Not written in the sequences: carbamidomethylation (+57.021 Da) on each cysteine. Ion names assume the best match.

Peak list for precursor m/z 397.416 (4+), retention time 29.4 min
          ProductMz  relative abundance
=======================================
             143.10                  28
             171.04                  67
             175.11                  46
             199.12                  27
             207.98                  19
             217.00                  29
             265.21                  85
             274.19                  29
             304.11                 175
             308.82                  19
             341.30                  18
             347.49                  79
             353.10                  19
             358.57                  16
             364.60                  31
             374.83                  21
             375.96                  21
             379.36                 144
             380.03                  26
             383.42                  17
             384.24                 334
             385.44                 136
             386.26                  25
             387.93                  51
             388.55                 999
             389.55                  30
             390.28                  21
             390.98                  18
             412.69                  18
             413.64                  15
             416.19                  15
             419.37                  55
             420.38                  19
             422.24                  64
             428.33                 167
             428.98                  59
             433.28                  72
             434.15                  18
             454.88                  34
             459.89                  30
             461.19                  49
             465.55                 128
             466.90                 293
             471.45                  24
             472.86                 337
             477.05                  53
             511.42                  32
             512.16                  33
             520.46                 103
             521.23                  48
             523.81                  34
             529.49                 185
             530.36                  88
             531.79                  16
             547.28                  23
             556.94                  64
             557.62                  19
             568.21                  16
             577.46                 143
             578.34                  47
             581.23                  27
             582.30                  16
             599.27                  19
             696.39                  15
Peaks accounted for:
* 175.11 = y1
* 304.11 = y2
* 520.46 = b9 2+
Suggested sequence: LDGM[+15.9949]GCLEFDEER, probability 0.90
Formula: C64H99N17O26S2; Intensity explained: 7%; Bonds covered: 3 of 12; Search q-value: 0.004; Taxon: Mus musculus; Precursor neutral mass: 1585.635 Da

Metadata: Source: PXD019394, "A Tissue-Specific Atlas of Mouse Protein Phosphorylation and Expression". The sample was sourced from Mus musculus. Experimental condition: run type: fraction series; material: testis; extract: phosphopeptides, SCX-IMAC enrichment; fraction: 7. For digestion, trypsin was used. Mass spectrometer LTQ Orbitrap, fragmentation CID. Expect fragment mass errors of up to 0.5 m/z.